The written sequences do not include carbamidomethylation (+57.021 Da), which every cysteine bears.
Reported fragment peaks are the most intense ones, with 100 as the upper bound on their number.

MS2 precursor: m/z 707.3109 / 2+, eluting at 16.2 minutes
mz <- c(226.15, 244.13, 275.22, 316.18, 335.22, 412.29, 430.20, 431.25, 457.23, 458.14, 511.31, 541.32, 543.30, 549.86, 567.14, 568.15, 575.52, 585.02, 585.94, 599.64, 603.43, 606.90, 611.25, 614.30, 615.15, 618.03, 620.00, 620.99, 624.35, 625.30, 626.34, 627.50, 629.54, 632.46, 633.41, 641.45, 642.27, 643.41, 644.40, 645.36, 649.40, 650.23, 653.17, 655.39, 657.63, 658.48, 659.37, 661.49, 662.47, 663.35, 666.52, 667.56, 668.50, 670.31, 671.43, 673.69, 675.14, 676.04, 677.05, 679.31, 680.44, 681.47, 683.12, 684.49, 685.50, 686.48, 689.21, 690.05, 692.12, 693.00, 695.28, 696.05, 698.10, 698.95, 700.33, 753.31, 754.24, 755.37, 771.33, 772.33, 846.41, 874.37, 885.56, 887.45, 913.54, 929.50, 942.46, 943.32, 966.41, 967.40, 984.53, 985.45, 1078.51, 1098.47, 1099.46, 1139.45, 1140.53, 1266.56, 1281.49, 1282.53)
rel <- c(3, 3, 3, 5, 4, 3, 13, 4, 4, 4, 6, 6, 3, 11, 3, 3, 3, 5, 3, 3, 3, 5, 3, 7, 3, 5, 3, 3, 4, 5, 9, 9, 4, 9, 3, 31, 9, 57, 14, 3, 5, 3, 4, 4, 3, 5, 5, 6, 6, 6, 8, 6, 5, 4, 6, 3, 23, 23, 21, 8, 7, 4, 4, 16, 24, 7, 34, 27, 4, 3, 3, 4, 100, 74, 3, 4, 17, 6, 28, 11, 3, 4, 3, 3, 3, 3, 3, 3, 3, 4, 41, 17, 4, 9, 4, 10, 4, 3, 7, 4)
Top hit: DAENPDEPKEGVN
Reliability: very strong, 99%
Modified residues: none
Monoisotopic mass: 1412.6056 Da
Precursor mass error: +1.2 ppm
Explained intensity: 40%
Backbone bonds with an ion: 5 of 12
Observed mass: 1412.607 Da
Fragment assignments:
316.18	b3
430.20	b4
431.25	b4 iso1
549.86	y10²⁺
624.35	b6-H2O
626.34	y6-NH3
632.46	b12-H2O²⁺
641.45	b12²⁺
643.41	y6
644.40	y6 iso1
698.10	precursor-H2O²⁺
753.31	b7-H2O
754.24	b7-NH3
771.33	b7
887.45	y8
984.53	y9
985.45	y9 iso1
1098.47	y10
1099.46	y10 iso1

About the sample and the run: Recorded for this sample: run type: standard; material: synthetic tryptic peptide pool. These are CID spectra acquired on Orbitrap Fusion ETD. Fragment m/z values are accurate only to about 0.5. No biological sample was used; the peptides were synthesised.